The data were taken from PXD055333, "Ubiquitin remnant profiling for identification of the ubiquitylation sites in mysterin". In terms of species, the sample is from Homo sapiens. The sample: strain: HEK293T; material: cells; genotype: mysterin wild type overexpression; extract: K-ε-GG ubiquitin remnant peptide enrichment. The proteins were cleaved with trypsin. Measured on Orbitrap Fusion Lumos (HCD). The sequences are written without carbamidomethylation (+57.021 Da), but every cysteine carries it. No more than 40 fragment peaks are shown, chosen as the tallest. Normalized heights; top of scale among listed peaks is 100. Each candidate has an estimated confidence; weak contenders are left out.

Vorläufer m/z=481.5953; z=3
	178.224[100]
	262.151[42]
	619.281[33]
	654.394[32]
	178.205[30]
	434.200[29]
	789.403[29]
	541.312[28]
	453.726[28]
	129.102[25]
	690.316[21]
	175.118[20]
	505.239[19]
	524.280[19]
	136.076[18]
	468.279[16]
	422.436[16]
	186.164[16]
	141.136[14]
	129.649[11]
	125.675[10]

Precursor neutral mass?
Computed: 1441.764 Da. Method: (m/z − 1.00728) × 3.

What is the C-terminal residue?
That is arginine (R).

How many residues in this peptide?
13 residues in total.

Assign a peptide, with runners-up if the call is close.
GK(+114.04)QLIVANAGDSR [99%]

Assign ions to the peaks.
175.118: y1; 262.151: y2; 434.200: y4; 505.239: y5; 524.280: b4-NH3; 541.312: b4; 619.281: y6; 654.394: b5; 690.316: y7

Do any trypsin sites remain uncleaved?
None present.

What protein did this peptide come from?
Protein phosphatase 1G (PPM1G, O15355), residues 338 to 350.